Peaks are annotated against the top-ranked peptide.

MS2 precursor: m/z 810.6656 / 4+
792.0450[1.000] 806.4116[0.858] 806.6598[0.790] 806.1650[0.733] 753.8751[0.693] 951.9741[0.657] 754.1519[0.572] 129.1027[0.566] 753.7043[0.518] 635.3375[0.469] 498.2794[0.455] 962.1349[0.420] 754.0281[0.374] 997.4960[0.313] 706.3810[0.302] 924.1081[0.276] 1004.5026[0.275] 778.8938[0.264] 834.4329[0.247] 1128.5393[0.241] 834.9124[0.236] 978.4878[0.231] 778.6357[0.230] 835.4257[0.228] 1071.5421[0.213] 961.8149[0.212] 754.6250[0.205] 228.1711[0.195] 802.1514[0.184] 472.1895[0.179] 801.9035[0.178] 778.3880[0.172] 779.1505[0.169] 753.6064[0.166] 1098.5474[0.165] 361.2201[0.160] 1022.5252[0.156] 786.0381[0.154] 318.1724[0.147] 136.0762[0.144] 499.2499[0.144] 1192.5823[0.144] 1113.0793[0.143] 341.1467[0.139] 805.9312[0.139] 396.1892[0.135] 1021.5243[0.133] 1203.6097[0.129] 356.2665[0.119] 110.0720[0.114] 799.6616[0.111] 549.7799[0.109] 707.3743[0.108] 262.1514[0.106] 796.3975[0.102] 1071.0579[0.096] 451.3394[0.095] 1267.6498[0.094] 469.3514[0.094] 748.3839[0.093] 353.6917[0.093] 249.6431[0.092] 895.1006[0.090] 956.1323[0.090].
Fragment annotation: {"Imm-H": 110.0720, "Imm-Y": 136.0762, "b2": 228.1711, "y4++": 249.6431, "y2": 262.1514, "y5++": 318.1724, "y6++": 353.6917, "b3": 356.2665, "y3": 361.2201, "b4-H2O": 451.3394, "b4": 469.3514, "y4": 498.2794, "y8++": 499.2499, "y9++": 549.7799, "y5": 635.3375, "y6": 706.3810, "y27++++": 778.3880, "y27++++ iso1": 778.6357, "y27++++ iso2": 778.8938, "y27++++ iso3": 779.1505, "parent-NH3++++": 806.1650, "parent-NH3++++ iso1": 806.4116, "parent-NH3++++ iso2": 806.6598, "y7": 834.4329, "y23+++": 895.1006, "y24+++": 924.1081, "y17++": 978.4878, "y8": 997.4960, "y26+++": 1004.5026, "b18++": 1021.5243, "b19++": 1071.0579, "y9": 1098.5474, "b20-NH3++": 1113.0793, "y19++": 1128.5393, "y20++": 1192.5823}
Candidate: KVKLSNNAQNWGMQRATNVTYQAHHVSR picked at isotope +1
Confidence in the match: moderate, 70%
Other candidates: KVKLSN[Deamidated]NAQNWGMQRATNVTYQAHHVSR (very low, 10%); KVKLSNN[Deamidated]AQNWGMQRATNVTYQAHHVSR (very low, 5%)
From protein: Bifunctional 3'-phosphoadenosine 5'-phosphosulfate synthase 1 (PAPSS1, O43252); Protein's organism: Homo sapiens

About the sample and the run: The biological material was derived from Homo sapiens. Digestion: trypsin. The spectra were recorded with HCD fragmentation.